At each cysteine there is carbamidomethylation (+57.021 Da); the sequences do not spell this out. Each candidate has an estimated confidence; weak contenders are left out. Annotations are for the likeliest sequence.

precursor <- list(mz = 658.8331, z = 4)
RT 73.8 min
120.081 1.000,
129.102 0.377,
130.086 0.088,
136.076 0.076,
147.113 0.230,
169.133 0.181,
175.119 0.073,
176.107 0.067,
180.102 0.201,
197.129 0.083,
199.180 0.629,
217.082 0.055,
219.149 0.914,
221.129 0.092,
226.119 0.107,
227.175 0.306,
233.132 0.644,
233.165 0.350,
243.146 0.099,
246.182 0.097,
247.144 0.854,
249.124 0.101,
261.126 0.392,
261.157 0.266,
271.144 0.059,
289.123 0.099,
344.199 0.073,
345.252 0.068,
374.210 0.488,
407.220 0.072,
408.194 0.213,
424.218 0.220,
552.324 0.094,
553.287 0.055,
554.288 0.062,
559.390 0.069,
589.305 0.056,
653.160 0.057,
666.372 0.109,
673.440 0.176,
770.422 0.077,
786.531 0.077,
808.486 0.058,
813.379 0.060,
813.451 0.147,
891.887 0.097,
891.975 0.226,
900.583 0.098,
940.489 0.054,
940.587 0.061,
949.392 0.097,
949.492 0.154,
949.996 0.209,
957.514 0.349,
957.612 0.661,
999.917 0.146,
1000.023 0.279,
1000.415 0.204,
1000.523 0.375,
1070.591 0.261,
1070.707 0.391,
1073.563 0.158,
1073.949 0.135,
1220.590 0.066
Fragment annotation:
147.113  y1
261.157  y2
424.218  y3
407.220  y6^2
227.175  b2
374.210  b3
129.102  y1-H2O
130.086  y1-NH3
243.146  y2-H2O
199.180  a2
408.194  M[Oxidation]LF internal
120.081  imm(F)
136.076  imm(Y)
Hits:
#1 IIM[Oxidation]LFTDGGEERAQEIFNKYNK (0.90)
Modified residues: oxidation on M3
Calculated mass: 2631.3003 Da
Error: +1.1 ppm
Intensity explained: 30%
Bond coverage: 6 of 21
Protein match: Voltage-dependent calcium channel subunit alpha-2/delta-1 (CACNA2D1, P54289)
Residues: 357-378
Protein's organism: Homo sapiens
Order not fixed by the main ion series: L4-I16, F17-K19

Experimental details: Sample organism: Homo sapiens. Sample conditions: clinical group: histologically normal; time: adult; material: frontal cortex; extract: basic reversed-phase peptide fractionation; method: basic reversed-phase fractionation, LTQ Orbitrap Elite; fraction: 22. The proteins had been digested by trypsin. The technique used to fragment the peptides was HCD.